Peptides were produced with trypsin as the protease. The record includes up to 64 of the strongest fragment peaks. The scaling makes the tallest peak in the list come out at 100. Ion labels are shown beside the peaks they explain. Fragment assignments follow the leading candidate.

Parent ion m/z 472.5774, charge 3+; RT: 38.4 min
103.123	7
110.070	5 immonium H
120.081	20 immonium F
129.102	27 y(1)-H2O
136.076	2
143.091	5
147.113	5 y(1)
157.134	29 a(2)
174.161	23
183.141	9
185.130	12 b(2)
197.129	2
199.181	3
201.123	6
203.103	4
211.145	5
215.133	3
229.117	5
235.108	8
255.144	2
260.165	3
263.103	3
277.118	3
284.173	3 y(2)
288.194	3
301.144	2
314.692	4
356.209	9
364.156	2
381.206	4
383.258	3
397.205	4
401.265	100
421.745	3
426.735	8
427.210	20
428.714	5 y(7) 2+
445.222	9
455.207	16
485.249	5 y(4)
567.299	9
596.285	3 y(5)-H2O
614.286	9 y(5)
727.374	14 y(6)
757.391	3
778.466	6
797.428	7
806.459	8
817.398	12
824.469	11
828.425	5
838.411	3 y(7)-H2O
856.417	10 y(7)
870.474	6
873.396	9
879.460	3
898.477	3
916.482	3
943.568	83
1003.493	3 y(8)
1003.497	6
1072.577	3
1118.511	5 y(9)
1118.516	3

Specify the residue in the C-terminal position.
It is lysine (K).

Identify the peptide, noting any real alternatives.
ALLDFEIENSHK
Confidence: very high

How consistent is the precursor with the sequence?
Compared with the calculated m/z (472.5770), the error amounts to +0.8 ppm.

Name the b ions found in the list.
b2.